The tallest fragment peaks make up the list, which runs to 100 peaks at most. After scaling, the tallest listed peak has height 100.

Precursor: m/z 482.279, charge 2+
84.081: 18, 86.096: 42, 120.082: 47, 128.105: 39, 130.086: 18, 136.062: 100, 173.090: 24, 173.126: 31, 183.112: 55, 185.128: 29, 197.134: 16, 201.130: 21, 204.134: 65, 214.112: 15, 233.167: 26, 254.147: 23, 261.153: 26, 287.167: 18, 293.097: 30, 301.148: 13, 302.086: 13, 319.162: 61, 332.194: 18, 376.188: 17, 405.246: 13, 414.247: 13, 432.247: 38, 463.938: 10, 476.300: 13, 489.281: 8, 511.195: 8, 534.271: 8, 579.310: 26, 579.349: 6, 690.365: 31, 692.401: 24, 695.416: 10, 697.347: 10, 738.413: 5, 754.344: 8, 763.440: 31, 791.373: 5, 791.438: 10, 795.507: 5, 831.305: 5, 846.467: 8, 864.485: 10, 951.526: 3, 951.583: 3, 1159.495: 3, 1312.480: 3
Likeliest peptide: VTALFIDGK
Reliability: confident, 99%
PTMs: none
Theoretical neutral mass: 962.5437 Da
Matched intensity: 55%
Backbone bonds with an ion: 7 of 8
Order not shown by the fragments: G8-K9
Fragment ions: y2 (204.134); y3 (319.162); y4 (432.247); y5 (579.310); y6 (692.401); y7 (763.440); y8 (864.485); y1-NH3 (130.086); y3-H2O (301.148); y8-H2O (846.467); b2-H2O (183.112); b3-H2O (254.147); a2 (173.126); internal TA (173.090); internal AL (185.128); internal ALF (332.194); internal FID (376.188); imm K-NH3 (84.081); imm L/I (86.096); imm F (120.082)

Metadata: Enzymatic digestion was performed using trypsin.